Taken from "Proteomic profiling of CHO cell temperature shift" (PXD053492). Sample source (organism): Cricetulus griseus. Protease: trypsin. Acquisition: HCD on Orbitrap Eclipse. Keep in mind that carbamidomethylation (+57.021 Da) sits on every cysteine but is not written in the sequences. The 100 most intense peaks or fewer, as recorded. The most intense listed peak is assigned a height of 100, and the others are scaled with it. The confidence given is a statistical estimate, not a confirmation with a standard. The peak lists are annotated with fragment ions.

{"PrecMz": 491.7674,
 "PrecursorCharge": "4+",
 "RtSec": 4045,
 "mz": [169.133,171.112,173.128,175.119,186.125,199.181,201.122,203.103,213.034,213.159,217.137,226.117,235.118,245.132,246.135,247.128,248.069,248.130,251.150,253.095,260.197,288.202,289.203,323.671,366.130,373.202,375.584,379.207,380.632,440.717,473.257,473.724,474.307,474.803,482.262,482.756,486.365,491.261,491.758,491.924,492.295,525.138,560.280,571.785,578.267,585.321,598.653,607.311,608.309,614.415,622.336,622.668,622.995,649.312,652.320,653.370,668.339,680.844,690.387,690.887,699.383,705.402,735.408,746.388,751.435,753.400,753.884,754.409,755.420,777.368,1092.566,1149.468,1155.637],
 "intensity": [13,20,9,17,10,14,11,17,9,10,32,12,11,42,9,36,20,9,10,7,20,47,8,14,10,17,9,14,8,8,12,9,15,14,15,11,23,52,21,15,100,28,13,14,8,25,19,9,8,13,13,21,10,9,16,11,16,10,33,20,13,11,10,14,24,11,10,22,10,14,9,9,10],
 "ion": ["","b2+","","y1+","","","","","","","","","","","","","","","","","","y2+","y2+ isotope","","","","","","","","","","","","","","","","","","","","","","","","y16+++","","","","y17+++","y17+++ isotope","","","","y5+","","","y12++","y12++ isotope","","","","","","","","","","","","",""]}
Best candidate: VADNGKPQLSSLTHIDIR
Reliability: 90%
Modified residues: none; Calculated mass: 1963.0487 Da; Precursor error: -4.2 ppm; Bonds covered: 6 of 17; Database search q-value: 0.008; Precursor neutral mass: 1963.040 Da